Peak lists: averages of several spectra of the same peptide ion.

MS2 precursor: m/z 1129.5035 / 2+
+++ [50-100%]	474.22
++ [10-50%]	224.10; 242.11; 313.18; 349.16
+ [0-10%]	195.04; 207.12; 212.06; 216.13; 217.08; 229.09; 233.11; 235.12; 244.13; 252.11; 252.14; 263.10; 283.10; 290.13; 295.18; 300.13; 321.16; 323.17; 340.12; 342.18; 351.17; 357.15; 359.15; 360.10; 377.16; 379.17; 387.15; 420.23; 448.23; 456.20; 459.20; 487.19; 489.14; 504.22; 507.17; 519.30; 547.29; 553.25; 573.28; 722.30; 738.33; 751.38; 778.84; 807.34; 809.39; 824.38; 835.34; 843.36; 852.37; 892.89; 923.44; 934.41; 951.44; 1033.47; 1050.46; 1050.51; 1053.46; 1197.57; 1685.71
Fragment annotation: {"207.12": "PH-CO internal", "212.06": "b(2)-NH3", "224.10": "PSG-H2O internal", "229.09": "b(2)", "233.11": "y(2)", "235.12": "PH internal", "242.11": "PSG internal", "244.13": "SGV internal", "252.11": "HN internal", "263.10": "FD internal", "283.10": "b(3)-NH3", "290.13": "y(3)", "300.13": "b(3)", "313.18": "NVV internal", "340.12": "b(4)-NH3", "349.16": "PHN internal", "351.17": "HNV internal", "357.15": "b(4)", "359.15": "y(4)-H2O", "360.10": "DED internal", "377.16": "y(4)", "448.23": "PHNV internal", "456.20": "y(5)-H2O", "474.22": "y(5)", "487.19": "b(5)-NH3", "489.14": "DEDE internal", "504.22": "b(5)", "507.17": "FDED internal", "547.29": "PHNVV internal", "573.28": "y(6)", "738.33": "b(7)", "778.84": "b(14)^2", "824.38": "a(8)", "835.34": "b(8)-NH3", "843.36": "b(15)^2", "852.37": "b(8)", "892.89": "b(16)^2", "923.44": "a(9)", "934.41": "b(9)-NH3", "951.44": "b(9)", "1033.47": "b(10)-NH3", "1050.51": "b(10)", "1197.57": "b(11)", "1685.71": "b(15)"}
Ranked matches:
1. NNAGFPHNVVFDEDEVPSGVD	firm, 99%
Formula: C98H140N26O36
Matched intensity: 88%
Residues the ladder does not order: P6-H7, D12-D14, V20-D21

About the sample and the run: The sample comes from Zea mays. Fragmentation method: CID.